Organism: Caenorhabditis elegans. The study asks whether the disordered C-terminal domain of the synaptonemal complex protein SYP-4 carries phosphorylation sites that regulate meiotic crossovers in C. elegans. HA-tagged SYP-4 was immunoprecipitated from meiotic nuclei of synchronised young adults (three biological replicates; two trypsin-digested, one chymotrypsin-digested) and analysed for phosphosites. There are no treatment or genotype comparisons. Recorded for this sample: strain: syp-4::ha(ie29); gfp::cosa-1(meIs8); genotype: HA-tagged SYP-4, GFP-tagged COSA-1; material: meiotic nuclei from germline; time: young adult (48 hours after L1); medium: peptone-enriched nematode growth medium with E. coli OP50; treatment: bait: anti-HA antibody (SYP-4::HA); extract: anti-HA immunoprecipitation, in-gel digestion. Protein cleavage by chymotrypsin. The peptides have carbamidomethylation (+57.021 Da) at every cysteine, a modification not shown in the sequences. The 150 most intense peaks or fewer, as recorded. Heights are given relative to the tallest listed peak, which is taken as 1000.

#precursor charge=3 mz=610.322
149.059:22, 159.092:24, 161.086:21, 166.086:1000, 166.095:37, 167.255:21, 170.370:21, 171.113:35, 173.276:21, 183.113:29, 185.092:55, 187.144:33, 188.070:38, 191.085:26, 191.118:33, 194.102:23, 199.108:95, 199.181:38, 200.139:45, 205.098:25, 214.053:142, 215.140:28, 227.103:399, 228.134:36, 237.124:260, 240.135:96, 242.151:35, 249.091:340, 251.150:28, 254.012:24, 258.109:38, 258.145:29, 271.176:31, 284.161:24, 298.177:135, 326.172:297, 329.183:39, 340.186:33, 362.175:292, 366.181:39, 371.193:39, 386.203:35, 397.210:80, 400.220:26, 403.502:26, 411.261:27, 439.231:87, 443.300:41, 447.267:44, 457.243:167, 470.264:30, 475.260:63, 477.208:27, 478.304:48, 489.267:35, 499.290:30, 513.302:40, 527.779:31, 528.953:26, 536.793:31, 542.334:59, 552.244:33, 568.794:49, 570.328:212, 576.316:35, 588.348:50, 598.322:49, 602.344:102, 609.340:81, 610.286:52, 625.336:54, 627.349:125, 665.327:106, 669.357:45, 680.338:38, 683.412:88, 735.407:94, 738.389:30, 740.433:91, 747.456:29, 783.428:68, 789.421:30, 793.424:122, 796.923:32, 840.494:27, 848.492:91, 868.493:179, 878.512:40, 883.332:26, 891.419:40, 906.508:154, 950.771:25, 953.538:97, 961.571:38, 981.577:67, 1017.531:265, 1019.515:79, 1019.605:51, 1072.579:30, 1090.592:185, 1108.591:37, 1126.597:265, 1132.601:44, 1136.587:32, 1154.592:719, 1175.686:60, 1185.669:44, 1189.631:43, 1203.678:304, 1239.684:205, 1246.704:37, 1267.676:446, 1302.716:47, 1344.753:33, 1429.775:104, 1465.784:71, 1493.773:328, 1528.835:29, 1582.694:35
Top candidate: TM[Oxidation]ILKGELDHLPEVAF (confidence 99%)
Chemical formula: C83H133N19O25S
Bond coverage: 10 of 15
Source protein: ATP synthase subunit beta, mitochondrial (atp-2, P46561)
Organism: Caenorhabditis elegans
Residues the ladder does not order: T1-M2, K5-E7, L8-D9, P12-E13
Identified fragments:
* 166.086 = y1
* 171.113 = internal VA
* 185.092 = b2-CH4SO
* 199.108 = internal PE-CO
* 227.103 = internal PE
* 237.124 = y2
* 249.091 = b2
* 251.150 = internal HL
* 298.177 = b3-CH4SO
* 326.172 = internal PEV
* 340.186 = internal LPE
* 362.175 = b3
* 366.181 = internal LDH
* 397.210 = internal PEVA
* 411.261 = b4-CH4SO
* 447.267 = a4
* 475.260 = b4
* 568.794 = b10-H2O++
* 625.336 = b11-H2O++
* 738.389 = b13-H2O++
* 789.421 = b7
* 796.923 = b14++
* 953.538 = b9-CH4SO
* 1017.531 = b9
* 1090.592 = b10-CH4SO
* 1126.597 = a10
* 1136.587 = b10-H2O
* 1154.592 = b10
* 1203.678 = b11-CH4SO
* 1239.684 = a11
* 1267.676 = b11
* 1429.775 = b13-CH4SO
* 1465.784 = a13
* 1493.773 = b13
* 1528.835 = b14-CH4SO